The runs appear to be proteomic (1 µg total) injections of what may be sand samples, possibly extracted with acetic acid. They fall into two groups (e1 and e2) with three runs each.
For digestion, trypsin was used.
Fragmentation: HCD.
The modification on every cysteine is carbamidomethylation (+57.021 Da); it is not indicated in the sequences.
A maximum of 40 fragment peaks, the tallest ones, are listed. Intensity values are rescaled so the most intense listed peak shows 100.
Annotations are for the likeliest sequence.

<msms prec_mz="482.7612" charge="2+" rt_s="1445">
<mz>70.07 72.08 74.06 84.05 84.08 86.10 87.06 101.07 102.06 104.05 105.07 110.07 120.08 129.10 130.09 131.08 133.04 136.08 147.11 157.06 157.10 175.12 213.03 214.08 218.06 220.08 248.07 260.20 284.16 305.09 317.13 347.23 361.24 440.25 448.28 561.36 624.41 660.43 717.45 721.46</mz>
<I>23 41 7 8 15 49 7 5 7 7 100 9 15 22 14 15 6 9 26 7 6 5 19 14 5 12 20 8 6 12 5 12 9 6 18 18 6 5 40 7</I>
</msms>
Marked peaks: 147.11 y1 +K; 260.20 y2 +L; 347.23 y3 +S; 448.28 y4 +T; 561.36 y5 +I; 660.43 y6 +V; 717.45 y7 +G; 248.07 b2 +SC; 305.09 b3 +G; 129.10 y1-H2O; 130.09 y1-NH3; 220.08 a2; 157.10 internal GV; 218.06 internal CG; 317.13 internal CGV; 72.08 imm. V; 74.06 imm. T; 84.08 imm. K-NH3; 86.10 imm. L/I; 133.04 imm. C(cam)
Call: SCGVITSLK
Confidence: firm
Other possibilities: n/a
Calculated mass: 963.5059 Da | Precursor error: +2.0 ppm | Matched intensity: 55% | Bond coverage: 7 of 8 | Stretches of unproven order: S1-C2